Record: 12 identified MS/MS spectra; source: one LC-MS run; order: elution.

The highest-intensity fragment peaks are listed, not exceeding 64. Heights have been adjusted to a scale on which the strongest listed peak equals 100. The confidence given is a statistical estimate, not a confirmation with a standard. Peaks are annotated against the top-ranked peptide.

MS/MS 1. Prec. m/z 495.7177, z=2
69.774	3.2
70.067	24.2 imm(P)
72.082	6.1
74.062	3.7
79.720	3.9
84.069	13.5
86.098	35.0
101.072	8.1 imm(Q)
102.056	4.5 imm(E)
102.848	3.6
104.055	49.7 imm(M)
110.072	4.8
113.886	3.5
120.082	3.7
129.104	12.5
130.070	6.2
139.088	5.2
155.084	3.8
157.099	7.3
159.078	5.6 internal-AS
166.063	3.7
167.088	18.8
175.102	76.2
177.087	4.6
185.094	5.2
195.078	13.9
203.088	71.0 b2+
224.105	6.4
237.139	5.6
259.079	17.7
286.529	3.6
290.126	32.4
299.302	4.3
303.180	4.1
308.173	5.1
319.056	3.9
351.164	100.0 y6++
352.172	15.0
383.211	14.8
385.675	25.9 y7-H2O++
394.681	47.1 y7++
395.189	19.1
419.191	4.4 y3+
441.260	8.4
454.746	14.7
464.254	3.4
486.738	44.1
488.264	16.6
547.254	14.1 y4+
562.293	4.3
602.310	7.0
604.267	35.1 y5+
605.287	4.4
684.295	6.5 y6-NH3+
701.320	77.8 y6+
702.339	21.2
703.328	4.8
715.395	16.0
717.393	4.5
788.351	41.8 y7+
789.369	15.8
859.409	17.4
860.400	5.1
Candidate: MASPGQEDR - 0.99
Precursor error: -2.8 ppm

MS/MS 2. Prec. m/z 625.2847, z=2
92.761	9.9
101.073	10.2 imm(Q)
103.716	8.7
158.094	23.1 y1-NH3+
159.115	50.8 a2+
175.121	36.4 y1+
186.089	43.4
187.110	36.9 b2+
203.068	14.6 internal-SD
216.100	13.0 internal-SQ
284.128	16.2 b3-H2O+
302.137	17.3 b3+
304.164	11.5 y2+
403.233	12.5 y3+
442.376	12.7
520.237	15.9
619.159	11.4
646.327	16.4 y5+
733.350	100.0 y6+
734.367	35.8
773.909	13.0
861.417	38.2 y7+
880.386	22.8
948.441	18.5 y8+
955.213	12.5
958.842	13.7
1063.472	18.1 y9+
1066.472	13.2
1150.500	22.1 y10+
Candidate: VSDSQSDQVER - 0.99
Precursor error: -2.7 ppm

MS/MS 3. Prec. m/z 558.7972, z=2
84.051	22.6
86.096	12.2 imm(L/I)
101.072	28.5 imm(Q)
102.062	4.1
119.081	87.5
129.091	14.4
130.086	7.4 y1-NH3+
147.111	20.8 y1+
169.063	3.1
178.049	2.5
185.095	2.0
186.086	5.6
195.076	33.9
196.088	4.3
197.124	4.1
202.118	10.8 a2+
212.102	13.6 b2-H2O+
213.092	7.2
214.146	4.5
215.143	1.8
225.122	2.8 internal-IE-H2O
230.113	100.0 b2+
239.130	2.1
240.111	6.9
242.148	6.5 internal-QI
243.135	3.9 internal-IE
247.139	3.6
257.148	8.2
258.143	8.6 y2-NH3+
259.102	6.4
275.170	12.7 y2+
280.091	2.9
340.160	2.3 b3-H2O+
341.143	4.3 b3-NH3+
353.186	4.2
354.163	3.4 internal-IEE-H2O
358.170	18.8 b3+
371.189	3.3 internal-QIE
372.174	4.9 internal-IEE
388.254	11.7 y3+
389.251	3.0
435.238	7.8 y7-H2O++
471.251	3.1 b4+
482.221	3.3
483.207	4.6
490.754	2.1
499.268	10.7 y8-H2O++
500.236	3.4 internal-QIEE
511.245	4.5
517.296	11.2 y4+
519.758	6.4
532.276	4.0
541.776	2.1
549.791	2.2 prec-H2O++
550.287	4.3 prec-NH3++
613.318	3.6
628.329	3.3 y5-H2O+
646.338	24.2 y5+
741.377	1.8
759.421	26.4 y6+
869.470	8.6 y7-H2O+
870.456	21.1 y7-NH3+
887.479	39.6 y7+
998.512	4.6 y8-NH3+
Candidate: TQQIEELQK - 0.99
Precursor error: -2.2 ppm

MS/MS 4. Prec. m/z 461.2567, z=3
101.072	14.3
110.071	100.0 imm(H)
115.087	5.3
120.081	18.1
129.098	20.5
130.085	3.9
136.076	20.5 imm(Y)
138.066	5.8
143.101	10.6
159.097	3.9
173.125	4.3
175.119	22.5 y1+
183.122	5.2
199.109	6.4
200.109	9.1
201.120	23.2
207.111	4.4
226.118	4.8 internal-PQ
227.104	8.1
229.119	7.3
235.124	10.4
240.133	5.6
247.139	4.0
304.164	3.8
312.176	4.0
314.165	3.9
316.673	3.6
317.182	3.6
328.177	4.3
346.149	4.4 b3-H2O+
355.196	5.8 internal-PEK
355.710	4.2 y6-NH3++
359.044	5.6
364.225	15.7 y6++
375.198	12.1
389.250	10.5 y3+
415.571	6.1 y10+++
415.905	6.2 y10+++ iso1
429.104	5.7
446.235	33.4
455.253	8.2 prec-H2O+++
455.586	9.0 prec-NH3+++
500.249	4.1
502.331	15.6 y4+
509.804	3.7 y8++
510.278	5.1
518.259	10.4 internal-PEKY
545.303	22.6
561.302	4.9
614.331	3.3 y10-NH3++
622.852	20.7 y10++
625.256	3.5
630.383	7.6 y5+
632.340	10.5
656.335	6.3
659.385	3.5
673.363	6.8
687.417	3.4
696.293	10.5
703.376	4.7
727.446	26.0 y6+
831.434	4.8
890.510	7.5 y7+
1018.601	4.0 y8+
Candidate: HPEKYPQLTIR - 0.99
Precursor error: -2.2 ppm

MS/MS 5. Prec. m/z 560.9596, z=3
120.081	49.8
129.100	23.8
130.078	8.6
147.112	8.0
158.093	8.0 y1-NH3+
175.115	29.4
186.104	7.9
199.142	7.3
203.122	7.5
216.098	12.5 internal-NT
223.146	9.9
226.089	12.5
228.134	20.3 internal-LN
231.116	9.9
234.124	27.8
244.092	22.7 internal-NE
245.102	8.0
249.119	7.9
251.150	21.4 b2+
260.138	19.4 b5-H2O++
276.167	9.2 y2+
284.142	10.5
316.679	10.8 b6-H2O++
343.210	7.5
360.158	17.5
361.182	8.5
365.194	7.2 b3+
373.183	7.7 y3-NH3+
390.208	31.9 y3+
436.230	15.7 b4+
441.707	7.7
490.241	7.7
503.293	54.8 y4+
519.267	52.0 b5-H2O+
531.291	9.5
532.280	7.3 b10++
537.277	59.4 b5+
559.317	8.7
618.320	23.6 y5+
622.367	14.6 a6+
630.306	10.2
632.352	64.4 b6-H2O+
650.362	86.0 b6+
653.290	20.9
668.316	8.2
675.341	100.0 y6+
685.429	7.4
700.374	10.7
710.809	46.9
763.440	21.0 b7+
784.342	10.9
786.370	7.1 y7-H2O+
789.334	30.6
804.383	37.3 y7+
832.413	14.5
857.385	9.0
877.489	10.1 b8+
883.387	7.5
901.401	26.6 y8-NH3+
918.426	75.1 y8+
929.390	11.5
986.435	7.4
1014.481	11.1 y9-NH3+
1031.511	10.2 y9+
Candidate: HLNATIINEGDINTR - 0.99
Precursor error: -1.3 ppm

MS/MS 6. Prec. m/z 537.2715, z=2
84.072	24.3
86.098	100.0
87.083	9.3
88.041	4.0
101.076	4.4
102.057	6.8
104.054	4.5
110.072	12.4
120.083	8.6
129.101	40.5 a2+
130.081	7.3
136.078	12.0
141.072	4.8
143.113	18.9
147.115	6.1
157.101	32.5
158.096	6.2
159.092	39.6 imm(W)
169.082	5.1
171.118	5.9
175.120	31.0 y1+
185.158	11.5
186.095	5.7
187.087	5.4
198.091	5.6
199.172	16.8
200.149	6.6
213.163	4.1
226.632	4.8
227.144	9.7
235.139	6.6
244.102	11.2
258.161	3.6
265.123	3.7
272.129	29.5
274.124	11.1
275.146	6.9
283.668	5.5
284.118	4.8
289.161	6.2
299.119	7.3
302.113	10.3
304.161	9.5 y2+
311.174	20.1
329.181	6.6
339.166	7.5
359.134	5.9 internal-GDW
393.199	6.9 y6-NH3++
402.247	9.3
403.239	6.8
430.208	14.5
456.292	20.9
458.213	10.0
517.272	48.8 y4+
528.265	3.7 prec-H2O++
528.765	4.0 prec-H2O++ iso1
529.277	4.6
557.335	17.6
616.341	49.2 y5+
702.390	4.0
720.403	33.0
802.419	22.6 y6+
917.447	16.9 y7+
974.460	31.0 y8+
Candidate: VGDWVNVER - 0.99
Precursor error: -1.6 ppm

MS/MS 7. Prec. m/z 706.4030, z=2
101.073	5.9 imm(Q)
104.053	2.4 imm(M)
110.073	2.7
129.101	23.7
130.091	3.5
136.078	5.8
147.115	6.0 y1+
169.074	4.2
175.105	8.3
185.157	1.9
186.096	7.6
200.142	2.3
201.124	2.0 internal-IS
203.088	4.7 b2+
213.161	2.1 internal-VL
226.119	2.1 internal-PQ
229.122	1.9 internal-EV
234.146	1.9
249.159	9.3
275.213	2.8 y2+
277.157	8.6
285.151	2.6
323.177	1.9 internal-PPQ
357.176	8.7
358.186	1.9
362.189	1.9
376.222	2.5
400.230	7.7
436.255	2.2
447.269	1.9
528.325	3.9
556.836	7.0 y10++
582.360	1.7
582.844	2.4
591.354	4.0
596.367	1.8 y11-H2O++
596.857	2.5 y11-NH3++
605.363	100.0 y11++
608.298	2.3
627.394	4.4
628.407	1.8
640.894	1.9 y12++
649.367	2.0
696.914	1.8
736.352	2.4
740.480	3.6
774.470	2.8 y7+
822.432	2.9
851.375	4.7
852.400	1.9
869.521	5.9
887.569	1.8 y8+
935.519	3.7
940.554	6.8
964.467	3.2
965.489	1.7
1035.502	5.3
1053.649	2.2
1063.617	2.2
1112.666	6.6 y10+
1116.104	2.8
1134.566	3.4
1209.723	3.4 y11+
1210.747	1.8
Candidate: MAPPQISAEVLKK - 0.99
Precursor error: +0.7 ppm

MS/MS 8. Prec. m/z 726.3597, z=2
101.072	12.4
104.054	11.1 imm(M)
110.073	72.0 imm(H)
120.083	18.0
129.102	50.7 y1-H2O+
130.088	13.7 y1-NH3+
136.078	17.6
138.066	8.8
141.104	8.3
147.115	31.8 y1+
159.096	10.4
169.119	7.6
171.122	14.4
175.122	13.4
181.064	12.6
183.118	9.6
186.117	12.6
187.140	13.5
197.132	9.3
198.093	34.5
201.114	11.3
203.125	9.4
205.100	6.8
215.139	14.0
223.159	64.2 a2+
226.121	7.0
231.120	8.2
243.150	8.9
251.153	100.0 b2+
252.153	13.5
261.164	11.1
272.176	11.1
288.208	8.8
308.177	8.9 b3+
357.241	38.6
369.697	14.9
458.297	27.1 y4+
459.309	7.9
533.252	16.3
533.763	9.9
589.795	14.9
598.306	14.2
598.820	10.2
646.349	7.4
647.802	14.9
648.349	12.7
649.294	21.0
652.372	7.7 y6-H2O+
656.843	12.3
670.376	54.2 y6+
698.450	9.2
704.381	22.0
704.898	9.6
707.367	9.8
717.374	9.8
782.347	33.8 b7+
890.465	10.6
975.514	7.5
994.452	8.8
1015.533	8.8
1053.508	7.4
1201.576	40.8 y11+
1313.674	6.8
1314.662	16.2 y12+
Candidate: HLGMDIDPDTPLK - 0.99
Precursor error: -5.3 ppm

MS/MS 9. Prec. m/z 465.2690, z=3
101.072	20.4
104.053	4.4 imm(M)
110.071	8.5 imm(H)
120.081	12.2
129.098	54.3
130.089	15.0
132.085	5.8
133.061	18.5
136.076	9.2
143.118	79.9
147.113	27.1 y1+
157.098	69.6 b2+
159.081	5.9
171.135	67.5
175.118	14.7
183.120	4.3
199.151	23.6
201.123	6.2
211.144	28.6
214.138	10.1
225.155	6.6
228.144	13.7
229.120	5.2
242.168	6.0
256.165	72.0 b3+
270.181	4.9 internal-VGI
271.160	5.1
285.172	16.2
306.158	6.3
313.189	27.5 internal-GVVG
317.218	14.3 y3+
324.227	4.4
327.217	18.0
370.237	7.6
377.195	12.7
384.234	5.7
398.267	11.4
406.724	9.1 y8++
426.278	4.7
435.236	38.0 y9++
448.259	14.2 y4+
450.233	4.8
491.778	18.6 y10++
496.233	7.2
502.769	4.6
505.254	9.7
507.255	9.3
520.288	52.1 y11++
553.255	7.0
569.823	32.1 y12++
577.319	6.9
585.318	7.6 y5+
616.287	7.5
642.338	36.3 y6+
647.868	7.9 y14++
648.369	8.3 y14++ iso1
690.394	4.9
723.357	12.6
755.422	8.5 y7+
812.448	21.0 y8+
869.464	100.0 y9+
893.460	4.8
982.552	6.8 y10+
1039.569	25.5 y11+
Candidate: VGVVGIGGLGHMGIK - 0.99
Precursor error: -4.3 ppm

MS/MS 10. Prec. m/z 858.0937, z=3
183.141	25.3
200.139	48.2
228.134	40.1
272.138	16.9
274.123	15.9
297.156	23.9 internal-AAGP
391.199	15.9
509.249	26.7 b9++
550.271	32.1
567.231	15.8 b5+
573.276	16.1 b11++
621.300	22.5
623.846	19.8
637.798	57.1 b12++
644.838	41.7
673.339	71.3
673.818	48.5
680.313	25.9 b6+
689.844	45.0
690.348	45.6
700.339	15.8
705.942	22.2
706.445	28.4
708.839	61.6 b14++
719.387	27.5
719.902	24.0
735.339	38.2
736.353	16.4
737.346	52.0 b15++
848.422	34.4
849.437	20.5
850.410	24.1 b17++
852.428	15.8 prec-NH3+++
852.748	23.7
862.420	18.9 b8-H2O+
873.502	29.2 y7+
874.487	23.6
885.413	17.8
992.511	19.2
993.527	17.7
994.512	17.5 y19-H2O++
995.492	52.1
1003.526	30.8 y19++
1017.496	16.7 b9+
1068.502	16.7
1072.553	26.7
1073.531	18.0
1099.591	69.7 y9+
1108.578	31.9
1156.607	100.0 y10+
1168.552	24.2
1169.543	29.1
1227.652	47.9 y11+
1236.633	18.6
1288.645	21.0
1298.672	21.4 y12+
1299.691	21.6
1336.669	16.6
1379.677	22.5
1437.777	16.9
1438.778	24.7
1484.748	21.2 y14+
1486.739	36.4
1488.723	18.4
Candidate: DAGWHITVHAGEAAGPESIWQAIR - 0.90
Precursor error: -1.0 ppm

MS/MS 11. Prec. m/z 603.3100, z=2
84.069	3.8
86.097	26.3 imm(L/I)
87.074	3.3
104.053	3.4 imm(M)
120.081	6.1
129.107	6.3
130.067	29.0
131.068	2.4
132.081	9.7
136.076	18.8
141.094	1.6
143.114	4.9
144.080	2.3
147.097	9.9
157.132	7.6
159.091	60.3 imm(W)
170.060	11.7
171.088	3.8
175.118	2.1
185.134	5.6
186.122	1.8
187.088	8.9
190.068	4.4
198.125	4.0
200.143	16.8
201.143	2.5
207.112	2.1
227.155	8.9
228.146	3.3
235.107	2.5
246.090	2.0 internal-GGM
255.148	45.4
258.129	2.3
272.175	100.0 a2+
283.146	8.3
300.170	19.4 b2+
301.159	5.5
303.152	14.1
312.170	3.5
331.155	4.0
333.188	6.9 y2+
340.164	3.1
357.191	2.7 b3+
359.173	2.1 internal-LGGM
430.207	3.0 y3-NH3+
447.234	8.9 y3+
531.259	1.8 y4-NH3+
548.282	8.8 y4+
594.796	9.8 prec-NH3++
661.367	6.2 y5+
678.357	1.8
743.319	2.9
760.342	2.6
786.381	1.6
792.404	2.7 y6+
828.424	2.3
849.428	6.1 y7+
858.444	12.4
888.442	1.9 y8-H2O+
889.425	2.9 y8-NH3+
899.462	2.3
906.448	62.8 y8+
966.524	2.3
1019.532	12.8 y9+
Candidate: WLGGMLTNWK - 0.99
Precursor error: -0.7 ppm

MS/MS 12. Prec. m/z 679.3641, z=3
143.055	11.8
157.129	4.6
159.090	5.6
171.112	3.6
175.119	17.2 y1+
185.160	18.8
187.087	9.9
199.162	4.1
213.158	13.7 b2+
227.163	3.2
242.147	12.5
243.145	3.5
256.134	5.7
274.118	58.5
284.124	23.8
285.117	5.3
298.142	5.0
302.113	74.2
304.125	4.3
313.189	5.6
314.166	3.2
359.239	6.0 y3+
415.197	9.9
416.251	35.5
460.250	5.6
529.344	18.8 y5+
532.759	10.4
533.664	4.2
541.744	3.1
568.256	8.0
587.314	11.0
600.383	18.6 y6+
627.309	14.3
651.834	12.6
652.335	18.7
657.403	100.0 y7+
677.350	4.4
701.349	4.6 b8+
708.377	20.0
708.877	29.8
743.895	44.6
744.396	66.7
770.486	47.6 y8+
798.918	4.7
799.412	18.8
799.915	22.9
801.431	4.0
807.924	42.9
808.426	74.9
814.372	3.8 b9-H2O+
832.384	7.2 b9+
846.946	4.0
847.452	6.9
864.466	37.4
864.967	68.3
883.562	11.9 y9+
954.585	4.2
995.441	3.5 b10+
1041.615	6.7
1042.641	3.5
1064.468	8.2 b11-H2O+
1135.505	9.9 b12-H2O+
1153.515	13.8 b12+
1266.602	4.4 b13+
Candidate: VIAGTGSDMYSAIIGAIGALR - 0.99
Precursor error: -3.3 ppm

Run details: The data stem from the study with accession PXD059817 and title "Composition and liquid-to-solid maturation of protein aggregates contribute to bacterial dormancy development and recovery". Material from Escherichia coli was analysed. The study examines how protein aggregation, especially of energy-related proteins, drives ATP depletion and dormancy in Escherichia coli, and how aggregates mature from liquid-like condensates to solid aggregates during the transition from persister to viable-but-nonculturable state. Insoluble protein aggregates were isolated from cultures and analysed by proteomics; only one run is deposited. Experimental condition: material: cells; extract: insoluble protein aggregates (detergent-washed pellet). The peptides come from proteins digested with trypsin. Spectra from Q Exactive HF.